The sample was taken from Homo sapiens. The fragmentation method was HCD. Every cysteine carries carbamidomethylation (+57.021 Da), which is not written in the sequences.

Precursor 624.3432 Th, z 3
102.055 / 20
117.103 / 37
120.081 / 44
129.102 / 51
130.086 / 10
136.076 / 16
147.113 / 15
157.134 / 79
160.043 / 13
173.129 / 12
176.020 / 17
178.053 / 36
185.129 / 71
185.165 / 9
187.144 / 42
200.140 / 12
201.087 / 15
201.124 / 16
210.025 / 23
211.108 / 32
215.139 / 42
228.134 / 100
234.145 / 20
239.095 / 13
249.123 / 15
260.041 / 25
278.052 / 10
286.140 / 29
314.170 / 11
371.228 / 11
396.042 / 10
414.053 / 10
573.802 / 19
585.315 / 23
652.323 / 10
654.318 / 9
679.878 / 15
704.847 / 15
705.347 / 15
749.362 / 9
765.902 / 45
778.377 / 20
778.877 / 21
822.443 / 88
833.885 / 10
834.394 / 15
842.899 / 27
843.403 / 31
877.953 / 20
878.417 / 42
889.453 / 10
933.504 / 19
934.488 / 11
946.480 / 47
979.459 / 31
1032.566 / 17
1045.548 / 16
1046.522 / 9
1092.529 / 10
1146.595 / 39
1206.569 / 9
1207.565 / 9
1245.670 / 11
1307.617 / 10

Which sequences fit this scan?
VQIGDIVTVGECRPLSK [99%]

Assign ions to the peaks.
{"Imm-E": 102.06, "y1-H2O": 129.10, "y1-NH3": 130.09, "y1": 147.11, "a2": 200.14, "b2-NH3": 211.11, "b2": 228.13, "y2": 234.15, "internal-IGD": 286.14, "y10++": 573.80, "y12++": 679.88, "y14++": 765.90, "y15++": 822.44, "y16-NH3++": 877.95, "y7": 889.45, "y8": 946.48, "y9": 1045.55, "y10": 1146.60, "y11": 1245.67}

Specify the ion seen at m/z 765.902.
m/z 765.902 represents y14++, namely the last 14 residues (GDIVTVGECRPLSK), charge 2+.

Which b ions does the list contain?
b2.